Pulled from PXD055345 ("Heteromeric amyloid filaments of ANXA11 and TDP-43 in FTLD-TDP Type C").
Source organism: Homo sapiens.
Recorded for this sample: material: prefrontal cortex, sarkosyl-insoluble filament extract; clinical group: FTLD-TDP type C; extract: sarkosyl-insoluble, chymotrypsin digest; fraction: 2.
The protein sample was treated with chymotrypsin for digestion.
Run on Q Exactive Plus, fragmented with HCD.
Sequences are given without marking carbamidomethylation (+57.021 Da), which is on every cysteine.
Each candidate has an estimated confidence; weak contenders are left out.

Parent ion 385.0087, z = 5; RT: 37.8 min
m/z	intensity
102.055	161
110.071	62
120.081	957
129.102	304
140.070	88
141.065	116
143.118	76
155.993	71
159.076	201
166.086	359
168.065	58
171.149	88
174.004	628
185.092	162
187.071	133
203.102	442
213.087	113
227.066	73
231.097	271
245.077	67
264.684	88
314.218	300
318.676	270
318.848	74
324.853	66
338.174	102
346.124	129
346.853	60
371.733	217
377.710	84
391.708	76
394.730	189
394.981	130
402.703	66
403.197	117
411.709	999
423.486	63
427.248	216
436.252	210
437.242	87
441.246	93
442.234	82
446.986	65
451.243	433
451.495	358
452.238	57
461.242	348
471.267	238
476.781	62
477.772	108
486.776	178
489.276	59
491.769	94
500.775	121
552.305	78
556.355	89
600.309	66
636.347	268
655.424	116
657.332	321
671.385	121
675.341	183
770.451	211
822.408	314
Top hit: TEDSKRIAVVGEGREKF - fairly high, 90%
Mods: none
Chemical formula: C82H137N25O28
Theoretical neutral mass: 1920.0065 Da
Error: +0.3 ppm
Bond coverage: 7 of 16
From protein: WD repeat-containing protein 1 (WDR1, O75083)
Position in protein: 111-127
Taxon: Homo sapiens
Neutral mass: 1920.007 Da
Order not fixed by the main ion series: T1-E2, S4-A8, G11-E12, G13-K16
Marked peaks: y1 at 166.086, y5 at 636.347, y5^2 at 318.676, y7 at 822.408, y7^2 at 411.709, y8^2 at 461.242, b2 at 231.097, b3 at 346.124, b8^2 at 451.243, b9^2 at 500.775, y7-H2O^2 at 402.703, y7-NH3^2 at 403.197, y8-H2O^2 at 452.238, b2-H2O at 213.087, b8-H2O^2 at 442.234, b9-H2O^2 at 491.769, a2 at 203.102, internal GE-CO at 159.076, internal GE at 187.071, internal ED-H2O at 227.066, internal ED at 245.077, internal GREK at 471.267, imm E at 102.055, imm F at 120.081